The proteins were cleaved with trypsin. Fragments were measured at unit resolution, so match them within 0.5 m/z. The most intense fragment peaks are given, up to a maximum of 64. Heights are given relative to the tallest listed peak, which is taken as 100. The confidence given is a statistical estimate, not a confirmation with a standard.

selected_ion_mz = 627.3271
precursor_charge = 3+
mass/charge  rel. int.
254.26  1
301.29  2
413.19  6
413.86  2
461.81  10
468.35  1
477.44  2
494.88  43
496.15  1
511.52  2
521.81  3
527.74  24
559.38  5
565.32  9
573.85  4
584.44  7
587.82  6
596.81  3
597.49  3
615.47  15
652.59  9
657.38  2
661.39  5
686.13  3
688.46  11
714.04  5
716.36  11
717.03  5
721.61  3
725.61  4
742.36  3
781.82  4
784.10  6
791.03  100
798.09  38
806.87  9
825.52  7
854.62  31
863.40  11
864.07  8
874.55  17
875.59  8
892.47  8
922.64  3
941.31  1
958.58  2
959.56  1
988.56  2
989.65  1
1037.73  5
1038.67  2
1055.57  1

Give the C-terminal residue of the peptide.
Lysine, K.

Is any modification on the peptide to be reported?
Yes. On the peptide: a heavy SILAC label on R6 and a heavy SILAC label on K15.

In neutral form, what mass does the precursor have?
Multiplying (m/z − 1.00728) by 3 gives a neutral mass of 1878.959 Da.

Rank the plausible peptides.
EGLPLR(+10)SEYHEQYLK(+8), 0.99

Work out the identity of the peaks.
494.88 -> y7++; 527.74 -> y12+++; 565.32 -> y13+++; 587.82 -> b10-H2O++; 596.81 -> b10++; 652.59 -> b11-H2O++; 661.39 -> b11++; 686.13 -> y10++; 688.46 -> y5; 716.36 -> b12-H2O++; 725.61 -> b12++; 742.36 -> y11++; 791.03 -> y12++; 798.09 -> b13-H2O++; 806.87 -> b13++; 825.52 -> y6; 854.62 -> b14-H2O++; 863.40 -> b14++; 874.55 -> b8-H2O; 875.59 -> b8-H2O isotope; 892.47 -> b8; 988.56 -> y7; 989.65 -> y7 isotope; 1055.57 -> b9

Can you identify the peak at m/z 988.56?
The peak at m/z 988.56 is y7: the last 7 residues (YHEQYLK), charge 1+.